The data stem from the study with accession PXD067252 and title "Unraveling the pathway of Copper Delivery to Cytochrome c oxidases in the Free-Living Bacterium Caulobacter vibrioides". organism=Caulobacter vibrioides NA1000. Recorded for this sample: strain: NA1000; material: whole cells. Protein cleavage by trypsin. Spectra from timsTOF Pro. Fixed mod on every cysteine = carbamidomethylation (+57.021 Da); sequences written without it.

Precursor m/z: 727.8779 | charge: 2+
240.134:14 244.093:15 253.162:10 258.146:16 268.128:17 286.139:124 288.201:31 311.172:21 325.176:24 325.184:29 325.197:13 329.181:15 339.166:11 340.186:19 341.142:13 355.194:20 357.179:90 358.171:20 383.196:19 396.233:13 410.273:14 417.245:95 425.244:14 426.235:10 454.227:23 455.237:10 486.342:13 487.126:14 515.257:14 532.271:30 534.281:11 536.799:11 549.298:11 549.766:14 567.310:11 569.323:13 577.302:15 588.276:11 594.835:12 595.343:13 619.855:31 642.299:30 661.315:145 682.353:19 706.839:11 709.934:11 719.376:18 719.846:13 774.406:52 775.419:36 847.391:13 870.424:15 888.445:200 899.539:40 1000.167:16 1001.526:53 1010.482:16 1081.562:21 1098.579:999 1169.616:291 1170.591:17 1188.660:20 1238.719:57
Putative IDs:
- GDIAPINIEDELR (secure, 99%)
Chemical formula: C62H103N17O23
Precursor error: -0.0 ppm
Bond coverage: 9 of 12
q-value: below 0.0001
Protein match: DNA gyrase subunit A (gyrA, A0A0H3C8L4)
Order taken from the database: G1-I3, L12-R13
Identified fragments:
ion	m/z
y9	1098.579
y10	1169.616
y7	888.445
y5	661.315
b3	286.139
y3	417.245
b4	357.179
y8	1001.526
y6	774.406
y2	288.201
y4	532.271
b5	454.227
y9-NH3	1081.562
precursor-NH3^2	719.376
b3-H2O	268.128
a3	258.146
a4	329.181
y7-H2O	870.424
b6-H2O	549.298
b4-H2O	339.166
b6	567.310
a5	426.235